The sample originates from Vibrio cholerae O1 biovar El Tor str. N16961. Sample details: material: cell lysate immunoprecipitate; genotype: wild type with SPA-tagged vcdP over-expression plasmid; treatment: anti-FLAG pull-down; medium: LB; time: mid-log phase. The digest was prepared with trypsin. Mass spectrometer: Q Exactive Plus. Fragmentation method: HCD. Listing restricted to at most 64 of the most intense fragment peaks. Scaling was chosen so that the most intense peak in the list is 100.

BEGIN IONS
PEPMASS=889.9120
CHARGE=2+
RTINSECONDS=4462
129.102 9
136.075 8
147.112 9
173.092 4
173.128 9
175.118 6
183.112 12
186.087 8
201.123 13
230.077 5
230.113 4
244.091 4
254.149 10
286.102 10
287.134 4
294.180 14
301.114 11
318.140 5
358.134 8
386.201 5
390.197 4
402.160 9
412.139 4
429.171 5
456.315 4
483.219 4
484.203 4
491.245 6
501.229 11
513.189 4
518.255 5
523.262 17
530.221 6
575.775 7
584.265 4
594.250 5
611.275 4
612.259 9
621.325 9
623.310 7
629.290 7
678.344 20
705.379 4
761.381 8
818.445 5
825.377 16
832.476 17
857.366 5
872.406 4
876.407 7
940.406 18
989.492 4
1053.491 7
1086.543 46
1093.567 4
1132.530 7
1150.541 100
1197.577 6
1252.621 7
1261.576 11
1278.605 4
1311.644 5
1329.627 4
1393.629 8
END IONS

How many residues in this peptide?
Peptide length = 16 residues.

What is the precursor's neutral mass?
1777.809 Da, obtained as 2 × (m/z − 1.00728).

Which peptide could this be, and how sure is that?
  VTANDQPLDM(ox)GPTEFK (0.90)

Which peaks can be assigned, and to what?
1150.541 [y10] | 1086.543 [y10-CH4SO] | 678.344 [y6] | 940.406 [y8] | 825.377 [y7] | 294.180 [y2] | 201.123 [b2] | 183.112 [b2-H2O] | 501.229 [b5] | 1261.576 [y11-NH3] | 301.114 [int(AND)] | 254.149 [b3-H2O] | 402.160 [int(TAND)] | 612.259 [b6-NH3] | 147.112 [y1] | 173.128 [a2] | 621.325 [y5] | 129.102 [y1-H2O] | 1393.629 [y12] | 358.134 [int(NDQ)] | 186.087 [int(AN)] | 761.381 [y7-CH4SO] | 1053.491 [y9] | 575.775 [y10++] | 1132.530 [y10-H2O] | 629.290 [b6] | 876.407 [y8-CH4SO] | 386.201 [b4] | 230.077 [int(ND)] | 429.171 [int(ANDQ)] | 483.219 [b5-H2O] | 484.203 [b5-NH3] | 173.092 [int(TA)] | 244.091 [int(DQ)] | 611.275 [b6-H2O] | 1278.605 [y11] | 287.134 [int(TAN)] | 1329.627 [y12-CH4SO] | 989.492 [y9-CH4SO]